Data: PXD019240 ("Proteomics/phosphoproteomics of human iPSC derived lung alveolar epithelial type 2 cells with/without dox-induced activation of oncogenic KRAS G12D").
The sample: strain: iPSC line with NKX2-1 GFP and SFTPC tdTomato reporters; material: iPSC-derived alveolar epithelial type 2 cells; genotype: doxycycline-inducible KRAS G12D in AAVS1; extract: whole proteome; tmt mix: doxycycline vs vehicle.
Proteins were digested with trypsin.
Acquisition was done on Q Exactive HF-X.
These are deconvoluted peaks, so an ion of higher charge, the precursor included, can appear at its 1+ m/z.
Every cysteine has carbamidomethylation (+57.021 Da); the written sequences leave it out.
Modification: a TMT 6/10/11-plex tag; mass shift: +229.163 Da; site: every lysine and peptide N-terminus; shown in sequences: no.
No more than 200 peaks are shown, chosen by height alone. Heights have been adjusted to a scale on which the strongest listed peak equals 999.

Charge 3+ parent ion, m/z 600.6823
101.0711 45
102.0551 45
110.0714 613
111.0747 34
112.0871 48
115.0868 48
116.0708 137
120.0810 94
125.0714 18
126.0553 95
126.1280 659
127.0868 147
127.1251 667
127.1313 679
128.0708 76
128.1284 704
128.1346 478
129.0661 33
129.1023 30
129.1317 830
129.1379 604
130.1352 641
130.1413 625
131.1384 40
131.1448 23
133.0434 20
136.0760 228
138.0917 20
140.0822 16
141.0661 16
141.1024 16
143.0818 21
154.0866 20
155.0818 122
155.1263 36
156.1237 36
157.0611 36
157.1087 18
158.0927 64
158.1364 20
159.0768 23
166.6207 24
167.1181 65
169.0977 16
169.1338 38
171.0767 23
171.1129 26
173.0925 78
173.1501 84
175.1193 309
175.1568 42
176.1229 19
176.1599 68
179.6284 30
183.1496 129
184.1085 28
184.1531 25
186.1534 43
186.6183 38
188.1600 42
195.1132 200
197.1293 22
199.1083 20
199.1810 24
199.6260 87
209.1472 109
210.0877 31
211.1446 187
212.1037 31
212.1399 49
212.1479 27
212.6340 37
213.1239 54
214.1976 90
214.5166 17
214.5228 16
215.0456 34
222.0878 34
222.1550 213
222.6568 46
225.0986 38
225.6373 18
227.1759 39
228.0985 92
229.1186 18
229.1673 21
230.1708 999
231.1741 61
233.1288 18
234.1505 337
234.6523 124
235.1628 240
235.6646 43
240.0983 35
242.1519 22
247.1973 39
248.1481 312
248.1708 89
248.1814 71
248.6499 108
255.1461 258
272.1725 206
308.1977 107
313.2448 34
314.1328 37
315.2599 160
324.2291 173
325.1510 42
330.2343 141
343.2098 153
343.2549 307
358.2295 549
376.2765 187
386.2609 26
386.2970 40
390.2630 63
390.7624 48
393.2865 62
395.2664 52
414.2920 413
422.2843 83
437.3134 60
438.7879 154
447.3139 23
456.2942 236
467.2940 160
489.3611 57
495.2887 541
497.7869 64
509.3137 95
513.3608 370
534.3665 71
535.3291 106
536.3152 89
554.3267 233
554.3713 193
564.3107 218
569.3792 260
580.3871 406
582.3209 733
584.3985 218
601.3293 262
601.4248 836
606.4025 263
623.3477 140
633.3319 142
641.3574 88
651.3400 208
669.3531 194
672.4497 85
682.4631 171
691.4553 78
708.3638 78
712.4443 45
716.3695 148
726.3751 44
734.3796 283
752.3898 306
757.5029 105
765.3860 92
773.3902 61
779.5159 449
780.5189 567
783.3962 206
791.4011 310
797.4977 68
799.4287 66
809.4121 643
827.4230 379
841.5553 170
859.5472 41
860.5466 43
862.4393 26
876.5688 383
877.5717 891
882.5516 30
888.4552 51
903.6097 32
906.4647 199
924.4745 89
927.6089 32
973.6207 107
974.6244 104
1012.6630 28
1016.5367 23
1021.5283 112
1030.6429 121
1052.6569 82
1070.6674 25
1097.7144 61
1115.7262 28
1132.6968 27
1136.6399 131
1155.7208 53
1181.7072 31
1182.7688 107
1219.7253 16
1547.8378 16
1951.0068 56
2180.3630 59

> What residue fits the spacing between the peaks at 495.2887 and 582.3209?
A difference of 87.0322 is observed; it matches serine (S), residue mass 87.0320.

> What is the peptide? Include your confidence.
QHSSTGPPPLLLAPR
How sure: high

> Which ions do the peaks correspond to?
  101.0711 imm(Q)
  110.0714 imm(H)
  111.0747 imm(H)+i
  112.0871 imm(R-NH3)
  126.1280 reporter ion
  127.0868 int. GP-CO
  127.1251 reporter ion
  127.1313 reporter ion
  128.1284 reporter ion
  128.1346 reporter ion
  129.1317 reporter ion
  129.1379 reporter ion
  130.1352 reporter ion
  130.1413 reporter ion
  131.1384 reporter ion
  131.1448 reporter ion
  141.0661 int. TG-H2O
  141.1024 int. AP-CO
  155.0818 int. GP
  157.1087 y1-H2O
  158.0927 y1-NH3
  159.0768 int. TG
  167.1181 int. PP-CO
  169.0977 int. AP
  175.1193 y1
  176.1229 y1+i
  183.1496 int. PL-CO
  184.1531 int. PL-CO+i
  195.1132 int. PP
  199.1810 int. LL-CO
  211.1446 int. PL
  212.1479 int. PL+i
  225.0986 int. HS
  227.1759 int. LL
  230.1708 intact tag
  231.1741 intact tag+i
  248.1481 b2²⁺
  248.6499 b2²⁺+i
  255.1461 y2-NH3
  272.1725 y2
  308.1977 int. PPL
  324.2291 int. PLL
  330.2343 a1
  343.2098 y3
  358.2295 b1
  390.2630 y7²⁺
  390.7624 y7²⁺+i
  395.2664 int. LLAP
  437.3134 int. PLLL
  438.7879 y8²⁺
  456.2942 y4
  467.2940 a2
  495.2887 b2
  534.3665 int. PPLLL
  554.3267 a3
  564.3107 b3-H2O
  569.3792 y5
  582.3209 b3
  641.3574 a4
  651.3400 b4-H2O
  669.3531 b4
  682.4631 y6
  752.3898 b5-H2O
  779.5159 y7
  799.4287 a6
  809.4121 b6-H2O
  827.4230 b6
  859.5472 y8-NH3
  860.5466 y8-NH3+i
  876.5688 y8
  906.4647 b7-H2O
  924.4745 b7
  973.6207 y9
  974.6244 y9+i
  1021.5283 b8
  1030.6429 y10

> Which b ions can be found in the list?
b1, b2, b3, b4, b6, b7 and b8.

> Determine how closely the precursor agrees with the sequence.
m/z (calc) = 600.6825; error = -0.3 ppm.

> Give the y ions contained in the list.
y1, y2, y3, y4, y5, y6, y7, y8, y9 and y10.

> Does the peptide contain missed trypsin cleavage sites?
No missed sites.